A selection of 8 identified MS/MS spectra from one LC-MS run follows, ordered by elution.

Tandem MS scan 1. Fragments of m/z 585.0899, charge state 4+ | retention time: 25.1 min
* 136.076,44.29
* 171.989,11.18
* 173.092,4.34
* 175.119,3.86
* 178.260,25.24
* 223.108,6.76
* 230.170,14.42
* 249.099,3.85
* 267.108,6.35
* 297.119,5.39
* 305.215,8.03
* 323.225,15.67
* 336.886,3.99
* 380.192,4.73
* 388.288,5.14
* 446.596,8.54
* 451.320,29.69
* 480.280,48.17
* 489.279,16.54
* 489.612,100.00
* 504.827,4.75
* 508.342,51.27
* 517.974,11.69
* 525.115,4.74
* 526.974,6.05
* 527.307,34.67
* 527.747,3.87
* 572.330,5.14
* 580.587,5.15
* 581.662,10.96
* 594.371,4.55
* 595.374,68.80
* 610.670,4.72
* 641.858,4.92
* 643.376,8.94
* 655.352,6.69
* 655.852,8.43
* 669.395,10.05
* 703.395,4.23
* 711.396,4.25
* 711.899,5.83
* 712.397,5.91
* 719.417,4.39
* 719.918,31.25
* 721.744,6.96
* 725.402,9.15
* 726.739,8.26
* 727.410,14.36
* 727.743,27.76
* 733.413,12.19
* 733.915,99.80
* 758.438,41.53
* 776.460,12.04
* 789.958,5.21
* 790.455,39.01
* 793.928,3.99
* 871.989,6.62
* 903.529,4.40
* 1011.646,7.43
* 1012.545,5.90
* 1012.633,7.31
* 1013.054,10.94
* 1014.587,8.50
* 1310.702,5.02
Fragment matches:
- 451.32: y1
- 508.34: y2
- 595.37: y3
- 758.44: y4
- 504.83: b3++
- 336.89: b3+++
- 669.40: b6++
- 446.60: b6+++
- 733.92: b7++
- 489.61: b7+++
- 790.46: b8++
- 527.31: b8+++
- 871.99: b9++
- 581.66: b9+++
- 610.67: b10+++
- 725.40: b7-NH3++
- 580.59: p-H2O++++
- 136.08: imm(Y)
- 305.22: tag ion
Putative peptide: (tmtpro)-K(tmtpro)RDNTNEIYSGK(tmtpro), secure
Mods: a TMTpro tag on the N-terminus, a TMTpro tag on K1 and a TMTpro tag on K12 | Calculated mass: 2336.3270 Da | Protein: Integrin beta-1 (Itgb1, P09055) | Precursor neutral mass: 2336.330 Da

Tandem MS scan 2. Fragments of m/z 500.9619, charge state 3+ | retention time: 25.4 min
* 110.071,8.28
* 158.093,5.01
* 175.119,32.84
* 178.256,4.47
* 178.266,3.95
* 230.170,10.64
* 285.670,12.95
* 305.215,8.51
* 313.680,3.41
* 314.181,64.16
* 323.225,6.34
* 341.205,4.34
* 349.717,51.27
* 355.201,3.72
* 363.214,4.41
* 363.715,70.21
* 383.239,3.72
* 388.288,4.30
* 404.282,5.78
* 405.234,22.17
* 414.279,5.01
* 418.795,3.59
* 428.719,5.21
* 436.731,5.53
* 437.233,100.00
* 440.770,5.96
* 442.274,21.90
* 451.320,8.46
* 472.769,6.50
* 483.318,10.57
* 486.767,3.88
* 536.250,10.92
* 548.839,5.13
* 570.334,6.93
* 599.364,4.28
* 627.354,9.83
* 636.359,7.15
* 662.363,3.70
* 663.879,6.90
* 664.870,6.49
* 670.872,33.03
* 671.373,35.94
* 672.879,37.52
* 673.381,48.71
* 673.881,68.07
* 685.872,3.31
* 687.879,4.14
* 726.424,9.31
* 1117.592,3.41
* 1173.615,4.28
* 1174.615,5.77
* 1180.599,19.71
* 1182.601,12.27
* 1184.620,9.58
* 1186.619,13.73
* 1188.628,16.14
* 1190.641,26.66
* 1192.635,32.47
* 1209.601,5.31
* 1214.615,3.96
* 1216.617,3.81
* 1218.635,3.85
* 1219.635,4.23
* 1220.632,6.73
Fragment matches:
- 175.12: y1
- 536.25: y4
- 404.28: b1
- 418.80: b2++
- 483.32: b3++
- 548.84: b4++
- 599.36: b5++
- 663.88: b6++
- 158.09: y1-NH3
- 305.22: tag ion
Putative peptide: (tmtpro)-VK(tmtpro)EMTER, probable
Mods: a TMTpro tag on the N-terminus and a TMTpro tag on K2 | Calculated mass: 1499.8627 Da | Precursor neutral mass: 1499.864 Da

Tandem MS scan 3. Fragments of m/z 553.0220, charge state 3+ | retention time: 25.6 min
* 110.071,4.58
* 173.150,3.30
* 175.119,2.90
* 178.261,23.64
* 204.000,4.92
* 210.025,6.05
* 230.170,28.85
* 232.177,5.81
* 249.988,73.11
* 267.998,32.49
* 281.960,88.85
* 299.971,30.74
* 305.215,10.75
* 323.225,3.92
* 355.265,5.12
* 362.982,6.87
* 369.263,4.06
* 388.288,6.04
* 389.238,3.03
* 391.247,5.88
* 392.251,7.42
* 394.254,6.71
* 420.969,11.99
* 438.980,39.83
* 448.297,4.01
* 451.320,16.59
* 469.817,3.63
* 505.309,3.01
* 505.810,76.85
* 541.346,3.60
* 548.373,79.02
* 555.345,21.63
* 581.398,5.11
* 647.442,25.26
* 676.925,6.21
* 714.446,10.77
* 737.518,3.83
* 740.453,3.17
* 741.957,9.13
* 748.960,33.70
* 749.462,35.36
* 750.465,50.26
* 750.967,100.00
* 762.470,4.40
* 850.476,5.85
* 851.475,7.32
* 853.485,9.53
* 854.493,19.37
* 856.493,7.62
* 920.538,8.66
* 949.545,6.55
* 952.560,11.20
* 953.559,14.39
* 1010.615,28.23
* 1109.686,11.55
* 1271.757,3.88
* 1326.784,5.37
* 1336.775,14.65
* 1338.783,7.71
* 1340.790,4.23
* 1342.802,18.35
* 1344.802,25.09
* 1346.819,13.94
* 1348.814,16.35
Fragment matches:
- 451.32: y1
- 548.37: y2
- 647.44: y3
- 762.47: y4
- 920.54: y6
- 737.52: b1
- 369.26: b1++
- 448.30: b3++
- 1010.62: b4
- 505.81: b4++
- 1109.69: b5
- 555.35: b5++
- 305.22: tag ion
Putative peptide: (tmtpro)-K(tmtpro)GTDVPK(tmtpro), secure
Mods: a TMTpro tag on the N-terminus, a TMTpro tag on K1 and a TMTpro tag on K7 | Calculated mass: 1656.0392 Da | Protein: Annexin A2 (Anxa2, P07356) | Precursor neutral mass: 1656.044 Da

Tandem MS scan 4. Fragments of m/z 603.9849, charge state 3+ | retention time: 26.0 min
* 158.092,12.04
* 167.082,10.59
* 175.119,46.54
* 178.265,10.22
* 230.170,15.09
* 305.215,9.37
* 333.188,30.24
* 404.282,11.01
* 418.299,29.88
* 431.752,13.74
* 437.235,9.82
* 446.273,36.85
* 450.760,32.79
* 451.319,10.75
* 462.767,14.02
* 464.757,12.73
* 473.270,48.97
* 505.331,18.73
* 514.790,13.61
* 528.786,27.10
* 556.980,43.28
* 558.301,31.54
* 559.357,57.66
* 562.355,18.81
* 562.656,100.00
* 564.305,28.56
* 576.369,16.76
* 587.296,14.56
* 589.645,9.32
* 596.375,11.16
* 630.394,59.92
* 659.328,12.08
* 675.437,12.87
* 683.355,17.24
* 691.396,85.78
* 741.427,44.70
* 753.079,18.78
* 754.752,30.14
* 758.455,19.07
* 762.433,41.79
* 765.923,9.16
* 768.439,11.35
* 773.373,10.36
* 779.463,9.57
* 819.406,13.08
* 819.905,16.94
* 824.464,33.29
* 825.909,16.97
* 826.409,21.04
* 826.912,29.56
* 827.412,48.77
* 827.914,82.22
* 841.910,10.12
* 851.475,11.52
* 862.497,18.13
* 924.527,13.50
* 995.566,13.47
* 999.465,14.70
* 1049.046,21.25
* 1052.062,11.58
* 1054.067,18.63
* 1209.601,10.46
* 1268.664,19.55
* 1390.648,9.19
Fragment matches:
- 175.12: y1
- 333.19: y3
- 558.30: y6
- 404.28: b1
- 505.33: b2
- 562.36: b3
- 675.44: b4
- 158.09: y1-NH3
- 305.22: tag ion
Putative peptide: (tmtpro)-VTGLC(cam)TC(cam)RPGATGR, probable
Mods: a TMTpro tag on the N-terminus, carbamidomethylation on C5 and carbamidomethylation on C7 | Calculated mass: 1808.9310 Da | Protein: Laminin subunit alpha-2 (Lama2, Q60675) | Precursor neutral mass: 1808.933 Da

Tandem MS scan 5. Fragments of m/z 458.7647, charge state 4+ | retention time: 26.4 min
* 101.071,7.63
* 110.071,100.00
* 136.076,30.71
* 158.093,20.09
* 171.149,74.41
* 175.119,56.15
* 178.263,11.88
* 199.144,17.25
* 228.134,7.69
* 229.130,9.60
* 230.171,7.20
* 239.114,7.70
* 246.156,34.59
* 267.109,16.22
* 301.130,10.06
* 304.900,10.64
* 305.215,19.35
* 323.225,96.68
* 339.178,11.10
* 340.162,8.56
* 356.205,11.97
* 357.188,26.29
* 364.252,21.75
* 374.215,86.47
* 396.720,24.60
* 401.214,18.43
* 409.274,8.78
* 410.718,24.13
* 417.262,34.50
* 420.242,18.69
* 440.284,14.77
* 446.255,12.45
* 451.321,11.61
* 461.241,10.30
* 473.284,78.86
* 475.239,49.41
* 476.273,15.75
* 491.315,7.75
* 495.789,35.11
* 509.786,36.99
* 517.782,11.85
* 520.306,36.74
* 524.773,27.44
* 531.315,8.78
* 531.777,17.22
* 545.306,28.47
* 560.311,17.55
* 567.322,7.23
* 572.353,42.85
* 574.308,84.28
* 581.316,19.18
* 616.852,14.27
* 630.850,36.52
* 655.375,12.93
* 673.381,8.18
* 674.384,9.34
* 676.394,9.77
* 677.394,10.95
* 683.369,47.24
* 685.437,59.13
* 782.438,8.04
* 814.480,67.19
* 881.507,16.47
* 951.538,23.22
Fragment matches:
- 175.12: y1
- 246.16: y2
- 374.22: y3
- 473.28: y4
- 572.35: y5
- 685.44: y6
- 814.48: y7
- 951.54: y8
- 476.27: y8++
- 881.51: b5
- 509.79: b6++
- 574.31: b7++
- 630.85: b8++
- 158.09: y1-NH3
- 229.13: y2-NH3
- 356.21: y3-H2O
- 357.19: y3-NH3
- 171.15: int. VV-CO
- 199.14: int. VV
- 228.13: int. VQ
- 239.11: int. HE-CO
- 267.11: int. HE
- 301.13: int. YH
- 101.07: imm(Q)
- 110.07: imm(H)
- 136.08: imm(Y)
- 305.22: tag ion
Putative peptide: (tmtpro)-VVSQYHELVVQAR, secure
Mods: a TMTpro tag on the N-terminus | Calculated mass: 1831.0277 Da | Protein: MICOS complex subunit Mic60 (Immt, Q8CAQ8) | Precursor neutral mass: 1831.030 Da

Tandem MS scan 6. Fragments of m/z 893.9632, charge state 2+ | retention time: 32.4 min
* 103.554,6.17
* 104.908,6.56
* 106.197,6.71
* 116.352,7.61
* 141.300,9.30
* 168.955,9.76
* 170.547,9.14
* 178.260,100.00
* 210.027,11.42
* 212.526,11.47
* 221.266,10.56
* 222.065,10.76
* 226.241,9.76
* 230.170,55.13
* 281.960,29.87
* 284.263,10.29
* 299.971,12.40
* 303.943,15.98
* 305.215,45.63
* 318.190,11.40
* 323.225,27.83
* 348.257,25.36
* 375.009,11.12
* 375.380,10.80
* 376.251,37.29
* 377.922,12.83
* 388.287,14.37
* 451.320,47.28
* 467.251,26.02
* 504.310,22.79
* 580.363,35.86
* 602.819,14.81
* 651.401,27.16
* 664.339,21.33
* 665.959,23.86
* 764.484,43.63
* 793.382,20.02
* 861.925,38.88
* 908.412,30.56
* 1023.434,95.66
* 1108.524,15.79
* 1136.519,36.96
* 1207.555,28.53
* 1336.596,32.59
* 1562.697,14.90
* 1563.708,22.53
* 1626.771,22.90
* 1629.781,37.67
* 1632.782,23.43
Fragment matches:
- 451.32: y1
- 580.36: y2
- 651.40: y3
- 764.48: y4
- 376.25: b1
- 504.31: b2
- 664.34: b3
- 793.38: b4
- 908.41: b5
- 1023.43: b6
- 1136.52: b7
- 1207.56: b8
- 1336.60: b9
- 348.26: a1
- 1108.52: a7
- 305.22: tag ion
Putative peptide: (tmtpro)-AQC(cam)EDDLAEK(tmtpro), secure
Mods: a TMTpro tag on the N-terminus, carbamidomethylation on C3 and a TMTpro tag on K10 | Calculated mass: 1785.9064 Da | Protein: Aspartyl/asparaginyl beta-hydroxylase (Asph, Q8BSY0) | Precursor neutral mass: 1785.912 Da

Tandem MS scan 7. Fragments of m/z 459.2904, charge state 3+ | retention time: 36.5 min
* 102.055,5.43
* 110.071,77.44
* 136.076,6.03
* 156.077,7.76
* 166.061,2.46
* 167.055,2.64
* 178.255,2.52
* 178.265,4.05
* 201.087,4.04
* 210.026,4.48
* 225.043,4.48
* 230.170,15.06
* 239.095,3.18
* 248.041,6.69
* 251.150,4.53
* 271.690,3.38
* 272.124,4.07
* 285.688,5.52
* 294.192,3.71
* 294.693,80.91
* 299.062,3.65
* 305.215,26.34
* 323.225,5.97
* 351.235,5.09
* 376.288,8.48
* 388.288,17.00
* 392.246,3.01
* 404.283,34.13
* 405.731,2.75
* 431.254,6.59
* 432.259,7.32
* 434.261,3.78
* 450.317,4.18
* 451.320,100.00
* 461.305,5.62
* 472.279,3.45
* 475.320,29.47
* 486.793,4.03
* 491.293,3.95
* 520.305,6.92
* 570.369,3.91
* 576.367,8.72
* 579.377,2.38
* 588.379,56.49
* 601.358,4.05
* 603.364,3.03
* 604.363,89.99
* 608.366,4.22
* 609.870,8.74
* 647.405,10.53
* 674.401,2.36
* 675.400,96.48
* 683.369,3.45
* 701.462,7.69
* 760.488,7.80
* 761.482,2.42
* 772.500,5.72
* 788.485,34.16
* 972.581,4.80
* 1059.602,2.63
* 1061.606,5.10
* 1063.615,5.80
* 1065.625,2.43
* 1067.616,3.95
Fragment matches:
- 451.32: y1
- 588.38: y2
- 294.69: y2++
- 701.46: y3
- 351.24: y3++
- 772.50: y4
- 972.58: y6
- 486.79: y6++
- 404.28: b1
- 475.32: b2
- 604.36: b3
- 675.40: b4
- 788.49: b5
- 570.37: y2-H2O
- 376.29: a1
- 576.37: a3
- 647.41: a4
- 760.49: a5
- 201.09: int. AE
- 251.15: int. LH
- 272.12: int. AEA
- 102.06: imm(E)
- 110.07: imm(H)
- 305.22: tag ion
Putative peptide: (tmtpro)-VAEALHK(tmtpro), secure
Mods: a TMTpro tag on the N-terminus and a TMTpro tag on K7 | Calculated mass: 1374.8480 Da | Precursor neutral mass: 1374.849 Da

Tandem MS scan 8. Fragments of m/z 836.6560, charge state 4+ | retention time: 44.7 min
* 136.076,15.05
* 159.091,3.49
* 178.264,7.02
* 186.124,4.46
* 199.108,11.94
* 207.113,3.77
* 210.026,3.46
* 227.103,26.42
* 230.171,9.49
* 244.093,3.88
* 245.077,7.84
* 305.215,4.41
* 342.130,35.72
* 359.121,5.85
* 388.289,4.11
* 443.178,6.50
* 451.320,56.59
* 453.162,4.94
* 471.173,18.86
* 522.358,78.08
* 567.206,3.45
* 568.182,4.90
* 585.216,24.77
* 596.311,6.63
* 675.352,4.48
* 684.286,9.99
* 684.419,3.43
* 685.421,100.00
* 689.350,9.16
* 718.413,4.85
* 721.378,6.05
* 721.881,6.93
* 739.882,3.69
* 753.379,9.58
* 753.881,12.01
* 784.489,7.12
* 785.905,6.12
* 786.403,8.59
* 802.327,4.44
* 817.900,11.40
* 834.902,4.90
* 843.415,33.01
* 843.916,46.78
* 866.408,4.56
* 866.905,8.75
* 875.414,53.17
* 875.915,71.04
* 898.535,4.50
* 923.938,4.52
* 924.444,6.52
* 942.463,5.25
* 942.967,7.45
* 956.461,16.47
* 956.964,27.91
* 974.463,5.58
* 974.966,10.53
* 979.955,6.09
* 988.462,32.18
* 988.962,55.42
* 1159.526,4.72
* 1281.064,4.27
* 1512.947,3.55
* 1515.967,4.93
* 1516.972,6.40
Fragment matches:
- 451.32: y1
- 522.36: y2
- 685.42: y3
- 784.49: y4
- 898.54: y5
- 718.41: b3
- 596.31: b7++
- 689.35: b8++
- 753.38: b9++
- 817.90: b10++
- 875.41: b11++
- 923.94: b12++
- 988.46: b13++
- 974.97: y14-H2O++
- 866.41: b11-H2O++
- 866.91: b11-NH3++
- 979.96: b13-NH3++
- 199.11: int. PT
- 227.10: int. EP
- 244.09: int. EN
- 245.08: int. ED
- 342.13: int. EDP
- 359.12: int. DEN
- 471.17: int. EDPE
- 585.22: int. PEDEN
- 684.29: int. PEDENV
- 136.08: imm(Y)
- 159.09: imm(W)
- 305.22: tag ion
- 753.88: b9++ isotope
- 875.92: b11++ isotope
- 924.44: b12++ isotope
- 988.96: b13++ isotope
Putative peptide: (tmtpro)-QREPTM(ox)QWQEDPEPEDENVYAK(tmtpro), secure
Mods: a TMTpro tag on the N-terminus, oxidation on M6 and a TMTpro tag on K22 | Calculated mass: 3342.5960 Da | Protein: NADH dehydrogenase [ubiquinone] 1 beta subcomplex subunit 11, mitochondrial (Ndufb11, O09111) | Precursor neutral mass: 3342.595 Da

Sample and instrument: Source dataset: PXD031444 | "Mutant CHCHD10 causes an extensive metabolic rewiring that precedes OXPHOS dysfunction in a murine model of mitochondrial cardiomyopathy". Source organism: Mus musculus. The study asks how mutant CHCHD10 drives metabolic rewiring and the mitochondrial integrated stress response in the heart before bioenergetic failure. Heart tissue from CHCHD10 knock-in mutant mice and wild-type controls was profiled by proteomics. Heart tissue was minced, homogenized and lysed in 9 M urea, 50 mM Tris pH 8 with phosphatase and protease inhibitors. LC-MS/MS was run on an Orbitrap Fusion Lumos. Experimental condition: material: heart. Proteins were subjected to digestion with trypsin. Tandem mass spectra were obtained on Orbitrap Fusion Lumos by means of HCD fragmentation.